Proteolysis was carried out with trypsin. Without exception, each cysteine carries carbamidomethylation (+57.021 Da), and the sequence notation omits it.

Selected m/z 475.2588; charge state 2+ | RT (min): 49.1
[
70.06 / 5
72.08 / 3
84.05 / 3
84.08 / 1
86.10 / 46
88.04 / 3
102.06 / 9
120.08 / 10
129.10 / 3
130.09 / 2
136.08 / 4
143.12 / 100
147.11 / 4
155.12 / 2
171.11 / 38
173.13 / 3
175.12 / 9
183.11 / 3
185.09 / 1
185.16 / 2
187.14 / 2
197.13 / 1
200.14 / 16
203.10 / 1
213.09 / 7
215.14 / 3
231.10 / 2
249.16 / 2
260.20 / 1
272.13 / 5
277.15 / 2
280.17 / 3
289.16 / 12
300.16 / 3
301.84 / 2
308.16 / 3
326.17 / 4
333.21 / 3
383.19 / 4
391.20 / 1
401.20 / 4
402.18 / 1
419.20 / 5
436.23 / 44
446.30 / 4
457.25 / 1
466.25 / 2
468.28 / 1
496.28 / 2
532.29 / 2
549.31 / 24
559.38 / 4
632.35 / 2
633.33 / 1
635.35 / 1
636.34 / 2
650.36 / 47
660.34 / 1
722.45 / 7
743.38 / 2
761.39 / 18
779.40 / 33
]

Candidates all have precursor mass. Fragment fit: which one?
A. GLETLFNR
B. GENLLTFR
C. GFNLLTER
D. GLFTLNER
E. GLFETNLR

Answer A: GLETLFNR. b and y ions that find a matching peak: 9 for A, 1 for B, 1 for C, 4 for D and 4 for E.

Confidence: 0.99
Fragment assignments: y1 (175.12), y2 (289.16), y3 (436.23), y4 (549.31), y5 (650.36), y6 (779.40), b2 (171.11), b3 (300.16), b4 (401.20), y2-NH3 (272.13), y3-NH3 (419.20), y4-NH3 (532.29), y5-H2O (632.35), y5-NH3 (633.33), y6-H2O (761.39), b4-H2O (383.19), b5-H2O (496.28), a2 (143.12), p-H2O++ (466.25), internal TL-CO (187.14), internal TL-H2O (197.13), internal ET-CO (203.10), internal ET-H2O (213.09), internal TL (215.14), internal ET (231.10), imm. E-H2O (84.05), imm. L/I (86.10), imm. E (102.06), imm. F (120.08)